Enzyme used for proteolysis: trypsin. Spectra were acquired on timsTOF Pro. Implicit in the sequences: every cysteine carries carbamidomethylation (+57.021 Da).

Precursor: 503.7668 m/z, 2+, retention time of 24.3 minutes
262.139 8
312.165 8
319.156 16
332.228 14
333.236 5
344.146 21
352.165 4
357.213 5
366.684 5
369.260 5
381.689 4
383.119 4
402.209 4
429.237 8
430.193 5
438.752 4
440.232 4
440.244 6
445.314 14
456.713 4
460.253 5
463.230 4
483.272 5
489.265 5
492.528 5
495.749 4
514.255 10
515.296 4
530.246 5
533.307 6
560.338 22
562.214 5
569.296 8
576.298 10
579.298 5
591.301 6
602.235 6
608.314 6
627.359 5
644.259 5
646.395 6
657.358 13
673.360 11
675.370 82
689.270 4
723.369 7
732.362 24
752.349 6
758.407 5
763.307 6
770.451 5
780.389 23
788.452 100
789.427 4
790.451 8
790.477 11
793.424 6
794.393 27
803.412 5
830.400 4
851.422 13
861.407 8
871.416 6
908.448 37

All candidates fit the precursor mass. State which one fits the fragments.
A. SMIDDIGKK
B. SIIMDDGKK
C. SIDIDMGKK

A

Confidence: confident, 99%
Ions assigned: 788.452 -> y7; 675.370 -> y6; 560.338 -> y5; 344.146 -> internal-IDD; 445.314 -> y4; 332.228 -> y3; 657.358 -> y6-H2O; 770.451 -> y7-H2O; 562.214 -> b5; 460.253 -> y8^2